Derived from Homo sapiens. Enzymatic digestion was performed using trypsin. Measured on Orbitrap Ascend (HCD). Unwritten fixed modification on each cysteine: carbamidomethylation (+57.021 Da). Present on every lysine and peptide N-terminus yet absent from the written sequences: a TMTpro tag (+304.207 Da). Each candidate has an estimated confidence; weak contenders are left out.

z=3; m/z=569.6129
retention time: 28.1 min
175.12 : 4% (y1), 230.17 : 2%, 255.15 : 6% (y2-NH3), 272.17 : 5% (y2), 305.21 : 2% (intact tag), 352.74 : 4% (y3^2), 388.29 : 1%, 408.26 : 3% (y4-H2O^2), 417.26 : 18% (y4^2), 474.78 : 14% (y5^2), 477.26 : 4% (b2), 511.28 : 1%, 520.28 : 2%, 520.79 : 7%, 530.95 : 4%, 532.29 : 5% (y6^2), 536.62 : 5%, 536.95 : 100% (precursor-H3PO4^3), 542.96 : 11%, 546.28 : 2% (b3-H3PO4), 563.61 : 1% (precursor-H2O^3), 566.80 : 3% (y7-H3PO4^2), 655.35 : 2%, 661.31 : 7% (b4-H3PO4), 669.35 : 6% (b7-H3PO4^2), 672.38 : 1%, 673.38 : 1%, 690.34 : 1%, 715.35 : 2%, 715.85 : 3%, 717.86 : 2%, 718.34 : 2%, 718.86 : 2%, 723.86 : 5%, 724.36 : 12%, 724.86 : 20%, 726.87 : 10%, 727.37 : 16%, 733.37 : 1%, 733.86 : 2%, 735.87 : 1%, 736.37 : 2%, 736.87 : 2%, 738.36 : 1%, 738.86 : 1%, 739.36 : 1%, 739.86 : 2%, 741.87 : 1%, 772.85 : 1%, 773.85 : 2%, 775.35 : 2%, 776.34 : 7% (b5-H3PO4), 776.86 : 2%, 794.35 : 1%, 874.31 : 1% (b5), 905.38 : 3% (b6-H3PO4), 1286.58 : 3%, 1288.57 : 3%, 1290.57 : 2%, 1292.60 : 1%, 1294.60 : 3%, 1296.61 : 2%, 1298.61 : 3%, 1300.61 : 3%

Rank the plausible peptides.
GDS[Phospho]DDEKPR
Probability correct: 99%
Alternatives: nothing close

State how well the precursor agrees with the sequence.
m/z calculated: 569.6129. Resulting error: 0.0 ppm.